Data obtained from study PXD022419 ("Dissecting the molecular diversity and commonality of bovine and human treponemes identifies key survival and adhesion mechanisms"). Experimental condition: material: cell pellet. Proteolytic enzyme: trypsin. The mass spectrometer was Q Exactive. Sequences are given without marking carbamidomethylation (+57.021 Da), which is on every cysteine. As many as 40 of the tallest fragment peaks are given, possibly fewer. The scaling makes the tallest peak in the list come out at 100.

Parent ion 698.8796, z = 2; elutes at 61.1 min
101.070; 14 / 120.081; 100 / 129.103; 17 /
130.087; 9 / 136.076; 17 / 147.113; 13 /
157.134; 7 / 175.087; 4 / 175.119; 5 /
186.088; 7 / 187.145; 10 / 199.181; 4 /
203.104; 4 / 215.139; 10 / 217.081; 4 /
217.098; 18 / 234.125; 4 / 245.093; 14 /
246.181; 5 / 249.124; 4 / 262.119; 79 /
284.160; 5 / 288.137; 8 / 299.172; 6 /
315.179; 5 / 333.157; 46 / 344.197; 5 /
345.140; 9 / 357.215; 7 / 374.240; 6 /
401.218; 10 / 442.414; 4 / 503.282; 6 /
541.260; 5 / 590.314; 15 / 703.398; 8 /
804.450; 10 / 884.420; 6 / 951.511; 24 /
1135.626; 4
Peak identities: 101.070 (imm(Q)), 120.081 (imm(F)), 129.103 (y1-H2O), 130.087 (y1-NH3), 147.113 (y1), 186.088 (int. NA), 187.145 (int. TL-CO), 215.139 (int. TL), 217.081 (int. SE), 234.125 (a2), 245.093 (b2-NH3), 246.181 (y2), 249.124 (int. FT), 262.119 (b2), 299.172 (int. NAI), 333.157 (b3), 345.140 (int. SEQ), 357.215 (y3-NH3), 374.240 (y3), 503.282 (y4), 590.314 (y5), 703.398 (y6), 804.450 (y7), 951.511 (y8), 1135.626 (y10)
What it could be:
- FNAIFTLSEQVK (99%)
Calculated monoisotopic mass: 1395.7398 Da
Error: +3.5 ppm
Backbone bonds with an ion: 10 of 11
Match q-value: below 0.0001
Neutral mass: 1395.745 Da
Order not fixed by the main ion series: F1-N2